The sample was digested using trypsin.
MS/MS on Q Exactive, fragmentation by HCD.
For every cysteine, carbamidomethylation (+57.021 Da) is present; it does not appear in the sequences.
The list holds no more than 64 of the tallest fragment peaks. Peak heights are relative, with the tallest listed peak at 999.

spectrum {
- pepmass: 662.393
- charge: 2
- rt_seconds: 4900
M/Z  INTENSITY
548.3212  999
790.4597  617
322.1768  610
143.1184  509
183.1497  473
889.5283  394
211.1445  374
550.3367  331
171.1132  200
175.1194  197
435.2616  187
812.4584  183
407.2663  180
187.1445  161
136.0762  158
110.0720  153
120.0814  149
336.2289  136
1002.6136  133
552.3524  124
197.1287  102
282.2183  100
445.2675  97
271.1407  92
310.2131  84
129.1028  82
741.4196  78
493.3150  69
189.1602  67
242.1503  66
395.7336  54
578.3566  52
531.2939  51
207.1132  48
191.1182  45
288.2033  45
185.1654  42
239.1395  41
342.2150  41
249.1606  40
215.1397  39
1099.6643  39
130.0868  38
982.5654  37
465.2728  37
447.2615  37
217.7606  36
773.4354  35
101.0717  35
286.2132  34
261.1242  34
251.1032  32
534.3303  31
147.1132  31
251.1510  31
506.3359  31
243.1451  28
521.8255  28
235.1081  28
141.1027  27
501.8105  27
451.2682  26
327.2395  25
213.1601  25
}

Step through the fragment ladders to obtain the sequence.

The precursor ion at m/z 662.393 carries charge 2+, so its neutral mass is 1322.771 Da.

y ions: C-terminus first, starting mass water plus a proton (19.018):
y1 175.1194: +156.1016 = R
y2 288.2033: +113.0839 = L/I
y3 451.2682: +163.0649 = Y
y4 548.3212: +97.0530 = P
y? 790.4597: +242.1385 = maybe E + L/I, or K + N; order not shown
y? 889.5283: +99.0686 = V
y? 1002.6136: +113.0853 = L/I
y? 1099.6643: +97.0507 = P
From the final y ion to the full peptide (MH+): 224.11 = a gap of unknown composition

Starting from a proton (1.007), the b series reads from the N-terminus:
b? 322.1768: +321.1695 = a gap of unknown composition
b? 435.2616: +113.0848 = L/I
b? 534.3303: +99.0687 = V

Reading, N- to C-terminus: {224.11}PLV{242.1385}PYLR (unresolved stretches are given as masses). Leu and Ile weigh the same, so both are written L.

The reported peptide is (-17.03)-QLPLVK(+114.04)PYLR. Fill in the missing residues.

224.11 = (-17.03)-QL (calculated 224.116)
242.1385 = K(+114.04) (calculated 242.138)
The peptide's calculated mass is 1322.771 Da.

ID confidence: 0.99
Peak identities: 175.1194: y1 +R, 288.2033: y2 +L, 451.2682: y3 +Y, 548.3212: y4 +P, 790.4597: y5 +K(+114.04), 395.7336: y5++, 889.5283: y6 +V, 445.2675: y6++, 1002.6136: y7 +L, 501.8105: y7++, 1099.6643: y8 +P, 550.3367: y8++, 322.1768: b3 +(-17.03)-QLP, 435.2616: b4 +L, 534.3303: b5 +V, 531.2939: y4-NH3, 773.4354: y5-NH3, 207.1132: b2-H2O, 197.1287: a2, 407.2663: a4, 506.3359: a5, 183.1497: int(LP-CO), 185.1654: int(LV-CO), 211.1445: int(LP), 213.1601: int(LV), 261.1242: int(PY), 310.2131: int(PLV), 342.2150: int(VK(+114.04)), 552.3524: int(PLVK(+114.04)), 101.0717: Q immonium, 136.0762: Y immonium